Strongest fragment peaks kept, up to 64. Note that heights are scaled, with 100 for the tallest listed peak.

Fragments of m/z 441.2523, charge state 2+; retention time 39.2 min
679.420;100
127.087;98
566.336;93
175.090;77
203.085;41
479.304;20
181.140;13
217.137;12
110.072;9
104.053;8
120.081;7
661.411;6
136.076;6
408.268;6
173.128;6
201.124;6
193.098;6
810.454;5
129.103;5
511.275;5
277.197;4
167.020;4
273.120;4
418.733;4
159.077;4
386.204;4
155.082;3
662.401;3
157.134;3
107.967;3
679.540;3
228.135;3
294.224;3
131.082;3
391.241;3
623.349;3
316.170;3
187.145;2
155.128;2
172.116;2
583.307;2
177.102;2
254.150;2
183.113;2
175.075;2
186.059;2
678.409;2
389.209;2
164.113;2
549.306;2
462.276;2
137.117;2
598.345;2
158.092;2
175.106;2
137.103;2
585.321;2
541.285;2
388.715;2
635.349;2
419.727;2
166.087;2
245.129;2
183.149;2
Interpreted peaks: 181.140 -> y1 +R[+6.0201], 294.224 -> y2 +I, 408.268 -> y3 +N, 479.304 -> y4 +A, 566.336 -> y5 +S, 679.420 -> y6 +L, 810.454 -> y7 +M, 203.085 -> b2 +AM, 316.170 -> b3 +L, 164.113 -> y1-NH3, 277.197 -> y2-NH3, 391.241 -> y3-NH3, 462.276 -> y4-NH3, 549.306 -> y5-NH3, 661.411 -> y6-H2O, 175.090 -> a2, 131.082 -> int. SA-CO, 159.077 -> int. SA, 173.128 -> int. LS-CO, 183.113 -> int. LS-H2O, 201.124 -> int. LS, 228.135 -> int. NI, 273.120 -> int. SAN, 386.204 -> int. LSAN, 104.053 -> imm M
Best candidate: AMLSANIR[+6.0201] (very high, 99%)
PTMs: a heavy SILAC label on R8
Elemental formula: C30[13C]6H66N12O11S
Mass error: +0.5 ppm
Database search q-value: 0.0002
Residues the ladder does not order: none

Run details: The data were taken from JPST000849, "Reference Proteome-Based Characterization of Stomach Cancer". The sample comes from Homo sapiens. Quantitative proteomic characterization of stomach (gastric) cancer cell lines using a SILAC-labelled reference proteome as an internal standard. Several gastric cancer cell lines (SNU-1, SNU-5, SNU-16, MKN-45, MKN-74) were analysed with replicates and peptide fractionation. Recorded for this sample: strain: SNU-1; material: cells; health: stomach cancer; fraction: fraction 7. The sample was digested using trypsin. For these measurements the instrument was Q Exactive and fragmentation was done by HCD.